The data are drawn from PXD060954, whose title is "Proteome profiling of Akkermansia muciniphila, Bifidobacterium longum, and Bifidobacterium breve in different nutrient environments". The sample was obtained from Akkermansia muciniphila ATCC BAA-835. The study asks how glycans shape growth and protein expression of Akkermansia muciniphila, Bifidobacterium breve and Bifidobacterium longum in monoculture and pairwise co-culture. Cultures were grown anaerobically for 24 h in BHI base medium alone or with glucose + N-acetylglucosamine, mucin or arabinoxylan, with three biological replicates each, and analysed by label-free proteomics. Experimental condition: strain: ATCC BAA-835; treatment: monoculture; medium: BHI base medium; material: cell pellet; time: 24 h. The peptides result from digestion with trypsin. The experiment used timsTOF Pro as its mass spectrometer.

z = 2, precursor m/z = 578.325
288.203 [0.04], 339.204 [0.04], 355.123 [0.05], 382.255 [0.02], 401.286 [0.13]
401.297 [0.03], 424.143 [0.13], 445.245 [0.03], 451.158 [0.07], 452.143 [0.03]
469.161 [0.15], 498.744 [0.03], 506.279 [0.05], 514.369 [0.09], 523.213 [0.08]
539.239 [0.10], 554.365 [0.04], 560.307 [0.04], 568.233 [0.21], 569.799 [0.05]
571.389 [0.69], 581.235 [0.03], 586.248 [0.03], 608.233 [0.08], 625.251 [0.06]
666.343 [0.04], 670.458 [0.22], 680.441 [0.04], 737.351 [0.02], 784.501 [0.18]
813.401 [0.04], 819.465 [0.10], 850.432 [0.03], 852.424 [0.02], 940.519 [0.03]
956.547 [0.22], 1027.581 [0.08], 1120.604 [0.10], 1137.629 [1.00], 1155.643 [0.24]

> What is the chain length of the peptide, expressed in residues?
The peptide is 11 residues long.

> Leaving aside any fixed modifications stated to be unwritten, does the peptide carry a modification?
No.

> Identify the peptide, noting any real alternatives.
QAGDNVGLLLR - 99%

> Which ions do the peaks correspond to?
288.203 y2; 355.123 b4-NH3; 401.286 y3; 469.161 b5-NH3; 514.369 y4; 554.365 y5-NH3; 568.233 b6-NH3; 571.389 y5; 625.251 b7-NH3; 670.458 y6; 737.351 b8-H2O; 784.501 y7; 850.432 b9-H2O; 956.547 y9; 1027.581 y10; 1155.643 parent

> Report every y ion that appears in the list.
y2, y3, y4, y5, y6, y7, y9 and y10.

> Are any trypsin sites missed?
No site was missed.

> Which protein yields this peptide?
Elongation factor Tu (tuf, B2UQY9), residues 270 to 280.